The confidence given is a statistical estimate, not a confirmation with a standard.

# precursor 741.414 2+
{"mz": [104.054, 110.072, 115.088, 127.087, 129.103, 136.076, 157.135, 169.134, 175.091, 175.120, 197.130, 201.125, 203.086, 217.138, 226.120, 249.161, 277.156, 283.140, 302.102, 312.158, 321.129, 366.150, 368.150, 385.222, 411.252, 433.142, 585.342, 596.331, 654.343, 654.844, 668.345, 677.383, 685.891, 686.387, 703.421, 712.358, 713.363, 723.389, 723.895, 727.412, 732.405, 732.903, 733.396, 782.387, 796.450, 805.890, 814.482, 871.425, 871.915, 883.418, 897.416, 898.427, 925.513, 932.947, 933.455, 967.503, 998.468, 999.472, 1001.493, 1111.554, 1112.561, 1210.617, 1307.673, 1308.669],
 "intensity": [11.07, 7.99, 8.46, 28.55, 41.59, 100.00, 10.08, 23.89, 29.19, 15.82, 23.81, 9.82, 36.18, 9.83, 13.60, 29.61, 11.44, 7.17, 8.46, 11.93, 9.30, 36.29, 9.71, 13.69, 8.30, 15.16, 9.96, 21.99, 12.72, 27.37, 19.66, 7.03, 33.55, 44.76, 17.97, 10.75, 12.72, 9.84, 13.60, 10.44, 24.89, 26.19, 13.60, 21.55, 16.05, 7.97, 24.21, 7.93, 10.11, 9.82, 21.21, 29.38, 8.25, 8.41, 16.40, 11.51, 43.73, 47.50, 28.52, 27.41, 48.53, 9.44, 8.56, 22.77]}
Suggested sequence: EGMAKLLHSRSPR
Match confidence: tentative, 40%
Precursor neutral mass: 1480.813 Da
Assignments:
* 104.054 = imm. M
* 110.072 = imm. H
* 175.120 = y1
* 654.343 = b12++
* 732.405 = precursor-H2O++
* 732.903 = precursor-NH3++
* 967.503 = b9
* 1210.617 = b11
* 1307.673 = b12

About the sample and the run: Sample from Acididesulfobacillus acetoxydans. The peptides result from digestion with trypsin. Instrument: Orbitrap Exploris 480; fragmentation: HCD.